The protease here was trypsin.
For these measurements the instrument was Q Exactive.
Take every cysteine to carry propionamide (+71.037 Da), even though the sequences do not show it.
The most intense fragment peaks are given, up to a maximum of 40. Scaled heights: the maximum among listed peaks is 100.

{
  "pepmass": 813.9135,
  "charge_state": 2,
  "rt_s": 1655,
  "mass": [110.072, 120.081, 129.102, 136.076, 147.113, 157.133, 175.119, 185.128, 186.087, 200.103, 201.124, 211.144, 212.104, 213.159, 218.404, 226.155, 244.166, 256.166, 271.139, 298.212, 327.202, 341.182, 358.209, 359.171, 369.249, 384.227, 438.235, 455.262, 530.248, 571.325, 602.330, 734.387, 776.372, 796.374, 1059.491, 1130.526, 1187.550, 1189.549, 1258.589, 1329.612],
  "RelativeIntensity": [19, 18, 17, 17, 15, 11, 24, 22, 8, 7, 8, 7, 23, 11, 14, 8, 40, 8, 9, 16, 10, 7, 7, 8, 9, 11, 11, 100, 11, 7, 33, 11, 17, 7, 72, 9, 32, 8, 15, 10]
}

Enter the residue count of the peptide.
The peptide has 16 residues.

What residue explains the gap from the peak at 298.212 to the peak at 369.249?
The peaks are 71.037 apart, matching alanine (A) with residue mass 71.037.

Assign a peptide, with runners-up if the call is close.
1. ALIAAGAPADCEAQVR, 0.90

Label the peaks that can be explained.
157.133 (a2); 175.119 (y1); 185.128 (b2); 200.103 (AQ internal); 256.166 (IAA internal); 271.139 (AAGA internal); 298.212 (b3); 369.249 (b4); 530.248 (y9++); 602.330 (y5); 776.372 (y6); 1059.491 (y9); 1130.526 (y10); 1187.550 (y11); 1258.589 (y12); 1329.612 (y13)

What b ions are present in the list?
b2, b3 and b4.

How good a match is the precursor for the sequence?
That is an error of -4.4 ppm, since the calculated m/z is 813.9170.

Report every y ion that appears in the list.
y1, y5, y6, y9, y10, y11, y12 and y13.